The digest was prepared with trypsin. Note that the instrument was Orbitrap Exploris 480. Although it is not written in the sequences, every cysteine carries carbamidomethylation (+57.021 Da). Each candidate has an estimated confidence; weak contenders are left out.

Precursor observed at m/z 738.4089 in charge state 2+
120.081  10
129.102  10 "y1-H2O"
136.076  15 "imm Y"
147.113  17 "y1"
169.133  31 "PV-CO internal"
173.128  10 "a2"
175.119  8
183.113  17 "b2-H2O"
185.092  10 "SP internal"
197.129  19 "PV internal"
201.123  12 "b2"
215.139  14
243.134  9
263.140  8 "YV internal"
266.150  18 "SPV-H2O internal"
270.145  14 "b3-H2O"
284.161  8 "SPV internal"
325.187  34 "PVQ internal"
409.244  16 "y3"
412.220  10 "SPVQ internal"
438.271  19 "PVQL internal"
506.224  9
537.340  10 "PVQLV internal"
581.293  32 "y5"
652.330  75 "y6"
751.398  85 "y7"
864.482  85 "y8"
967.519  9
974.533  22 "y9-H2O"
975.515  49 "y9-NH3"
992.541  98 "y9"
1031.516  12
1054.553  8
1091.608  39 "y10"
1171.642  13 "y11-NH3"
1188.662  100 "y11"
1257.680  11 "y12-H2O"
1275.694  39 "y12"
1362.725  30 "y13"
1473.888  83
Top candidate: ISSPVQLVAGDYVK
Confidence: 99%
Mods: none
Theoretical neutral mass: 1474.8031 Da
Intensity explained: 85%
Neutral mass: 1474.803 Da
Residues the ladder does not order: G10-D11, Y12-V13